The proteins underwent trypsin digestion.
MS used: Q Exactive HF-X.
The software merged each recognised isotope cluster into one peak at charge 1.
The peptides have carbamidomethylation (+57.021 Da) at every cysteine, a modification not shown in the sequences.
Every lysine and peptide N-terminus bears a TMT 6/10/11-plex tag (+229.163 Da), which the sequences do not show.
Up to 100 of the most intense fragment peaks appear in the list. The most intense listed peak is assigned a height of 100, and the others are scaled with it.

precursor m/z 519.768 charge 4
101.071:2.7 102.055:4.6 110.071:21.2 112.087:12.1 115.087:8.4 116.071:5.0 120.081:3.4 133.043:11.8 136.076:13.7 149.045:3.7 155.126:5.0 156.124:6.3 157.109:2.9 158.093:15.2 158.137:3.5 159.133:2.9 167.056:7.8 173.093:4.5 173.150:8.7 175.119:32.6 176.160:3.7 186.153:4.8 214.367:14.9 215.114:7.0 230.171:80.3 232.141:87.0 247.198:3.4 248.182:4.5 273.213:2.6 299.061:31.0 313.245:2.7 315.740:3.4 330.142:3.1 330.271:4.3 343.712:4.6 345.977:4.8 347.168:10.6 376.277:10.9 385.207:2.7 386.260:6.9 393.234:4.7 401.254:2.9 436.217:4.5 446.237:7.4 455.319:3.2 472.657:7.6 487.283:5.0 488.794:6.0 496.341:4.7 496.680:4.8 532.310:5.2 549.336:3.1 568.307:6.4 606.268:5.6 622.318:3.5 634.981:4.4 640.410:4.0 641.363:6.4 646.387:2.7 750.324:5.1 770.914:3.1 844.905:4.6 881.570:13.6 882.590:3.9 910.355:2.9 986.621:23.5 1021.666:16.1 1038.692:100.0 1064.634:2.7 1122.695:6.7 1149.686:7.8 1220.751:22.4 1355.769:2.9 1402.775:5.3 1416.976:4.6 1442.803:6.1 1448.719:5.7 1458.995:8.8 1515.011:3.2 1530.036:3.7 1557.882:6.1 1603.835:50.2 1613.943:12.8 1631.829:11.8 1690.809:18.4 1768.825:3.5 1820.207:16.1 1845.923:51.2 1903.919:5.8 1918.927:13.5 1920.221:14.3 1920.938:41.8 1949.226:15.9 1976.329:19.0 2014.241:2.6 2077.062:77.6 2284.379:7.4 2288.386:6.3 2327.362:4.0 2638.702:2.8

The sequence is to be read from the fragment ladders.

Precursor: m/z 519.768; charge: 4+; neutral mass: 2075.043 Da.

Stepping through the y ions from the C-terminus, beginning from water plus a proton (19.018):
y1 175.119: +156.101 = R
y2 232.141: +57.022 = G
y3 347.168: +115.027 = D
y4 446.237: +99.069 = V
y5 606.268: +160.031 = C(+57.02)
y7 750.324: +144.056 = a gap consistent with G + S
y8 910.355: +160.031 = C(+57.02)
How far from the last y ion to MH+? 1165.70 = an unresolved gap

The b-ion series, read from the N-terminus, with a start of 1.007 (one proton):
b1 393.234: +392.227 = Y with the terminal +229.16
b2 549.336: +156.102 = R
b3 646.387: +97.051 = P

Between the cleavages of b 646.387 and y 910.355, by the precursor mass: 520.32 = a gap consistent with K(+229.16) + Y

Together the steps give YRP<gap 520.32>C<gap 144.056>CVDGR, with each open stretch written as its mass.

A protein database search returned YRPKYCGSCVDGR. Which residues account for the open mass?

The gap of 520.32 is K[TMT6plex]Y, calculated 520.321.
The gap of 144.056 is GS, calculated 144.053.
Whole peptide: calculated 2075.045 Da, measured 2075.043.

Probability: 99%
Matched peaks: 175.119: y1; 232.141: y2; 347.168: y3; 446.237: y4; 606.268: y5; 750.324: y7; 910.355: y8; 393.234: b1; 549.336: b2; 646.387: b3; 157.109: y1-H2O; 158.093: y1-NH3; 215.114: y2-NH3; 330.142: y3-NH3; 532.310: b2-NH3; 986.621: b4-NH3; 1149.686: b5-NH3; 112.087: Imm-R-NH3; 133.043: Imm-C(cam); 136.076: Imm-Y; 230.171: tag ion